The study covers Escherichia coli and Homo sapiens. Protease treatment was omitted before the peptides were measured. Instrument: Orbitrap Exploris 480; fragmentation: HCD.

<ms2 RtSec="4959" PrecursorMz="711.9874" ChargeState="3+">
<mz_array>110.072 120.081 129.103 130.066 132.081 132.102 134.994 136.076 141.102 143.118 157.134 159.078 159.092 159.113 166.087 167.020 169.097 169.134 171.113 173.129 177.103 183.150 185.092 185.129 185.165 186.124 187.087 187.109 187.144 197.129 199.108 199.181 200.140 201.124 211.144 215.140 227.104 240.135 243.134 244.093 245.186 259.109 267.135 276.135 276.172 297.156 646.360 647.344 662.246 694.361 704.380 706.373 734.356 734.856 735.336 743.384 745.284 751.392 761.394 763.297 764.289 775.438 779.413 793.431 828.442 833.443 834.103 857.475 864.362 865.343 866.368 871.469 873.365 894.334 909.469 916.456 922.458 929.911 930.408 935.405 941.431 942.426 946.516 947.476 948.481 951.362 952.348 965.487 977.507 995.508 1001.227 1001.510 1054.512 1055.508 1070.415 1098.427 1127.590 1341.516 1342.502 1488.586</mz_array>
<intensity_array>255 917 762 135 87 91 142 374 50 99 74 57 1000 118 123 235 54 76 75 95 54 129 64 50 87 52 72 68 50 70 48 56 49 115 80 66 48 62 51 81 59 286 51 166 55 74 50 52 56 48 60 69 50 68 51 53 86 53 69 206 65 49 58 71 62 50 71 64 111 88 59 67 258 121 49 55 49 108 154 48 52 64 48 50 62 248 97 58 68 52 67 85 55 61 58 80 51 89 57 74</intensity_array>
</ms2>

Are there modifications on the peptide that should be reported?
None.

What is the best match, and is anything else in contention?
DRDMSGTMGFNEFKELWA, probability 0.90

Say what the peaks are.
120.081 imm(F), 159.092 imm(W), 276.135 y2, 646.360 y5, 662.246 b6, 745.284 b7-H2O, 763.297 b7, 793.431 y6, 864.362 b15-H2O 2+, 873.365 b15 2+, 894.334 b8, 922.458 y7, 929.911 b16 2+, 930.408 b16 2+ 13C, 951.362 b9, 1098.427 b10, 1341.516 b12, 1488.586 b13